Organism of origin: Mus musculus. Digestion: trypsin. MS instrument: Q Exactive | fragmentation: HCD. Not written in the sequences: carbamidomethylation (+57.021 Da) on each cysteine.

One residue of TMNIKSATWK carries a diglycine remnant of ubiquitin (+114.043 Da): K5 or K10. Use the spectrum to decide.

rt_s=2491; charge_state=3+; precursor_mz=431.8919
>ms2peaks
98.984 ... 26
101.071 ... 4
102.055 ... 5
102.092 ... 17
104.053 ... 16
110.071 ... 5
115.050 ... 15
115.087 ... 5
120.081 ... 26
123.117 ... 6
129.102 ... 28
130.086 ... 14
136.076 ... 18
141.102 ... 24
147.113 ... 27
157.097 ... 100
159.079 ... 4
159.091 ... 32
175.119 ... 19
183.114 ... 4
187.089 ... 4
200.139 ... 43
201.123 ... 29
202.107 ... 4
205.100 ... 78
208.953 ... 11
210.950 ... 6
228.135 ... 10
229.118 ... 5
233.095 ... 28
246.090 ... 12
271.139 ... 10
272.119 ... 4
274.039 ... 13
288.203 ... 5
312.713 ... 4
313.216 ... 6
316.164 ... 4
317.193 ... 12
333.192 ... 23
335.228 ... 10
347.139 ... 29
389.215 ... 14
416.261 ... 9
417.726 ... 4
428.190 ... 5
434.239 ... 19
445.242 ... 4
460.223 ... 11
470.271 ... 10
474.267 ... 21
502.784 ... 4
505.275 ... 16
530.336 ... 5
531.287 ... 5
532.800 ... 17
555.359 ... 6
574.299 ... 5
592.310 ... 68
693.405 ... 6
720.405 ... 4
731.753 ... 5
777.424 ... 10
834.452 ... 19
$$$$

Putting the modification on K5 matches y1 at 147.113, y2 at 333.192 and y5 at 592.310; putting it on K10 does not. The modified site is K5, giving TMNIK(gg)SATWK.

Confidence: 0.99
Peak labels: 147.113 y1; 333.192 y2; 434.239 y3; 505.275 y4; 592.310 y5; 834.452 y6; 417.726 y6²⁺; 474.267 y7²⁺; 531.287 y8²⁺; 233.095 b2; 347.139 b3; 460.223 b4; 129.102 y1-H2O; 130.086 y1-NH3; 316.164 y2-NH3; 574.299 y5-H2O; 205.100 a2; 200.139 NI-CO internal; 228.135 NI internal; 246.090 MN internal; 470.271 NIK(gg) internal; 104.053 imm(M); 159.091 imm(W)